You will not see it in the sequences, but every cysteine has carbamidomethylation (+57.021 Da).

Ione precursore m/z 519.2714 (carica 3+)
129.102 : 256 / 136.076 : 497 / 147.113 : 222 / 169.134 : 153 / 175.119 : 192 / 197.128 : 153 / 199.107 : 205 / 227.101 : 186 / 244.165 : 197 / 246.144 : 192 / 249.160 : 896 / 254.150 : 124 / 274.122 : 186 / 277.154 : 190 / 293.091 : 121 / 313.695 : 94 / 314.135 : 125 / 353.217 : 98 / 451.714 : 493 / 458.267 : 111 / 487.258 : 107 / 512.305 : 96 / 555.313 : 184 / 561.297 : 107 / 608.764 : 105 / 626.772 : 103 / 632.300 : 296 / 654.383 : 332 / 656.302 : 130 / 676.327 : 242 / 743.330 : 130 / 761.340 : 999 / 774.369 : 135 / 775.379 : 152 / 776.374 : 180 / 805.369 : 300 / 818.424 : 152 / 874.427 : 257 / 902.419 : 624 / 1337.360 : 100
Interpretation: LKSEPVPEDNSGGVK
Posterior probability: 99%
Chemical formula: C66H110N18O25 | Calculated monoisotopic mass: 1554.7890 Da | Backbone bonds with an ion: 6 of 14 | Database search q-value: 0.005 | Source protein: Protein disulfide-isomerase (MGAL_10B041861, A0A8B6G1S8) | Residues: 351-365 | Taxon: Mytilus galloprovincialis | Neutral mass: 1554.792 Da | Specificity: one end was not made by the enzyme
Assigned peaks:
129.102 → y1-H2O
147.113 → y1
314.135 → int. SEP
451.714 → y9 2+
555.313 → b5
561.297 → y6
654.383 → b6
676.327 → y7
805.369 → y8
902.419 → y9

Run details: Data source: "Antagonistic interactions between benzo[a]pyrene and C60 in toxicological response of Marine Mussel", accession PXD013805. Sampled organism(s): Mytilus galloprovincialis. Marine mussels were exposed for 3 days to benzo[a]pyrene, fullerene (nC60) or mixtures of benzo[a]pyrene with 1 mg/L nC60, against a DMSO vehicle control, to study the interaction of the two contaminants. Label-free shotgun proteomics of digestive gland tissue (3 pooled mussels per replicate) was used alongside DNA damage biomarkers and chemical uptake measurements. The sample: material: digestive gland. The digesting enzyme was trypsin. Acquired on LTQ Orbitrap Velos.